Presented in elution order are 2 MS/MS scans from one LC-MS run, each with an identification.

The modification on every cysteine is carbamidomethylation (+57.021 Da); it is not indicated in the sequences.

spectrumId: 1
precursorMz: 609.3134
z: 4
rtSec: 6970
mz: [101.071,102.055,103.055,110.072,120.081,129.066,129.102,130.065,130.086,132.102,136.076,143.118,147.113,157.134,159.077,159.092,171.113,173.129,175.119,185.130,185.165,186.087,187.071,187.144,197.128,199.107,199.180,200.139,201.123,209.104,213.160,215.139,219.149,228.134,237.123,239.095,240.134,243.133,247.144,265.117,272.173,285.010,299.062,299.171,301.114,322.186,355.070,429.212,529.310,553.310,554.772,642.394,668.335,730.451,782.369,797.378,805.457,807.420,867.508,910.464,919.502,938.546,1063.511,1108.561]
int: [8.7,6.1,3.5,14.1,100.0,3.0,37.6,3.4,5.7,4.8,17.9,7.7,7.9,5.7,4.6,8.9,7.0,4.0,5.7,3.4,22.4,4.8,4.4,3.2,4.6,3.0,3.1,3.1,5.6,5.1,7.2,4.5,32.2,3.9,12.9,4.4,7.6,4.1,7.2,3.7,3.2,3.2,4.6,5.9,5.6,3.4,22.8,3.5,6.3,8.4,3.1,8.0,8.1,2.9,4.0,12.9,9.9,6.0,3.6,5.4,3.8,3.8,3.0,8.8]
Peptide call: FVQGIFVEKYDPTIEDSYRK (fairly confident, 90%)
Formula: C113H168N26O34 | Precursor error: +1.2 ppm | Order not shown by the fragments: F1-V2, Q3-D11, P12-T13, S17-R19
Ions assigned:
101.071: Imm-Q
102.055: Imm-E
120.081: Imm-F
129.102: y1-H2O
130.086: y1-NH3
136.076: Imm-Y
147.113: y1
219.149: a2
247.144: b2
299.171: internal-QGI
553.310: y4
668.335: y5
797.378: y6
910.464: y7
1108.561: y9

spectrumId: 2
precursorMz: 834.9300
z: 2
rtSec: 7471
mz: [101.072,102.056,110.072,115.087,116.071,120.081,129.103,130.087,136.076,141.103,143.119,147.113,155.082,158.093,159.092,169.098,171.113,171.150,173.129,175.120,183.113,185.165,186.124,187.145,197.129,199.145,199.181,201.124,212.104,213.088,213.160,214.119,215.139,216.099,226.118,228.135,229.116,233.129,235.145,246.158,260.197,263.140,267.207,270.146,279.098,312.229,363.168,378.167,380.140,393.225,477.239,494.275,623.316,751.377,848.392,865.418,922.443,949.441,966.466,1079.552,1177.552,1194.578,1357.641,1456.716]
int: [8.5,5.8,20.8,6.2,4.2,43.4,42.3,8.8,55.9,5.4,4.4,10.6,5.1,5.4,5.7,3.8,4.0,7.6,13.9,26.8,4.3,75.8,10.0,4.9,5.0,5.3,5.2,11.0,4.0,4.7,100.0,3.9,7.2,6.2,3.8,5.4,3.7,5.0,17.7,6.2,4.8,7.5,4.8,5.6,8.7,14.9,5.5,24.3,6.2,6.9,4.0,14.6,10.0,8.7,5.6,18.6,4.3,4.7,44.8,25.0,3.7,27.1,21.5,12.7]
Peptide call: IVVYDITNQETFAR (confident, 99%)
Formula: C75H117N19O24 | Precursor error: -3.9 ppm | Taxon: Homo sapiens | Order not shown by the fragments: I1-V2
Ions assigned:
101.072: Imm-Q
102.056: Imm-E
120.081: Imm-F
136.076: Imm-Y
158.093: y1-NH3
171.150: internal-VV-CO
175.120: y1
185.165: a2
187.145: internal-IT-CO
197.129: internal-IT-H2O
199.145: internal-VV
213.160: b2
215.139: internal-IT
216.099: internal-TN
235.145: internal-VY-CO
246.158: y2
263.140: internal-VY
279.098: internal-YD
312.229: b3
378.167: internal-VYD
393.225: y3
477.239: internal-VVYD
494.275: y4
623.316: y5
751.377: y6
848.392: y7-NH3
865.418: y7
949.441: y8-NH3
966.466: y8
1079.552: y9
1177.552: y10-NH3
1194.578: y10
1357.641: y11
1456.716: y12

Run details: The origin of the sample is Homo sapiens. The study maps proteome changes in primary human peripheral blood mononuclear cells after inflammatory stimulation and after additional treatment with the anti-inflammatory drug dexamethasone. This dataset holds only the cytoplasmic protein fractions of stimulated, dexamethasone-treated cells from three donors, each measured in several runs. Conditions of this sample: material: peripheral blood mononuclear cells; treatment: inflammatory stimulation plus dexamethasone; extract: cytoplasmic proteins. Fragmentation = HCD.